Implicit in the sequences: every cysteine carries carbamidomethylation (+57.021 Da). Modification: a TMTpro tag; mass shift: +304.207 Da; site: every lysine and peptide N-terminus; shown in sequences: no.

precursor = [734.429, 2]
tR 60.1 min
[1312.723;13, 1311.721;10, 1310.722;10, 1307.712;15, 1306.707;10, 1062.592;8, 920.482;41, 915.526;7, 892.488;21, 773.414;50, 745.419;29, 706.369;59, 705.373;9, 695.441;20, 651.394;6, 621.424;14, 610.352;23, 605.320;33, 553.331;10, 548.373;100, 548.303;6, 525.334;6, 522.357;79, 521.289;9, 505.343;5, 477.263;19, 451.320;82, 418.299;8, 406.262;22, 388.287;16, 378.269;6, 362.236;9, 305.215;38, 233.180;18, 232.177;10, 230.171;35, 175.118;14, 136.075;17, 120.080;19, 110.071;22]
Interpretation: TFGYFPK, 0.99
Protein match: Transport and Golgi organization protein 1 homolog (MIA3, Q5JRA6)
Protein positions: 93-99
Residues the ladder does not order: none
Matched peaks: 120.080 imm F; 136.075 imm Y; 305.215 whole tag; 378.269 a1; 406.262 b1; 451.320 y1; 525.334 a2; 548.373 y2; 553.331 b2; 610.352 b3; 695.441 y3; 745.419 a4; 773.414 b4; 892.488 a5; 915.526 y5; 920.482 b5; 1062.592 y6

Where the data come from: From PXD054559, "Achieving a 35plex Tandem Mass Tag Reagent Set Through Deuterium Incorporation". organism=Homo sapiens. Sample conditions: material: cells. Protein digestion was performed with trypsin. Fragmented using HCD.